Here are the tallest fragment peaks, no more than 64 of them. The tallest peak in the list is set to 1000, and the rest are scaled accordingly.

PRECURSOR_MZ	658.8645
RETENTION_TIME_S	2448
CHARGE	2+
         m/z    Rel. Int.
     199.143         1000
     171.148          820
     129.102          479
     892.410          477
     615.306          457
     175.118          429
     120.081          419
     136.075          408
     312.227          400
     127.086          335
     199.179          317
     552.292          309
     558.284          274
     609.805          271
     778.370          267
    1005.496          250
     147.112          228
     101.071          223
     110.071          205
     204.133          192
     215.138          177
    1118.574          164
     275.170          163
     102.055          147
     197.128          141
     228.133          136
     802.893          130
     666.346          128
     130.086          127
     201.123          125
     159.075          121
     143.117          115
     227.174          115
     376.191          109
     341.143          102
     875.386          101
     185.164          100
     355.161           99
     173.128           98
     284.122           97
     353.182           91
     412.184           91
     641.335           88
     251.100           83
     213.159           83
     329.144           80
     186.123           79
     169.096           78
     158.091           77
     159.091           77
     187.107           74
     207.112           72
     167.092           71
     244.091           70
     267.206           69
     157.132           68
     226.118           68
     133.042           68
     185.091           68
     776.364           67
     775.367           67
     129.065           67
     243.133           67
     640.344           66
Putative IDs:
1) VVLINYGPE[Carbamidomethyl]AGK 75%
Precursor neutral mass: 1315.714 Da
Fragment assignments:
* 147.112 = y1
* 204.133 = y2
* 275.170 = y3
* 558.284 = y5
* 615.306 = y6
* 778.370 = y7
* 892.410 = y8
* 1005.496 = y9
* 1118.574 = y10
* 199.143 = b2
* 312.227 = b3
* 129.102 = y1-H2O
* 130.086 = y1-NH3
* 186.123 = y2-H2O
* 187.107 = y2-NH3
* 875.386 = y8-NH3
* 171.148 = a2
* 101.071 = int AG-CO
* 129.065 = int AG
* 185.164 = int VL-CO
* 199.179 = int LI-CO
* 213.159 = int VL
* 227.174 = int LI
* 228.133 = int IN
* 284.122 = int PE[Carbamidomethyl]
* 341.143 = int GPE[Carbamidomethyl]
* 355.161 = int PE[Carbamidomethyl]A
* 136.075 = imm. Y

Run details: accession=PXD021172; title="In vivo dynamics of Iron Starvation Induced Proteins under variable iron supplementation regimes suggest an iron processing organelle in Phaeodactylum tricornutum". Origin (species): Phaeodactylum tricornutum. The sample: material: cells. The proteins were cleaved with trypsin. The spectra were recorded on Q Exactive Plus.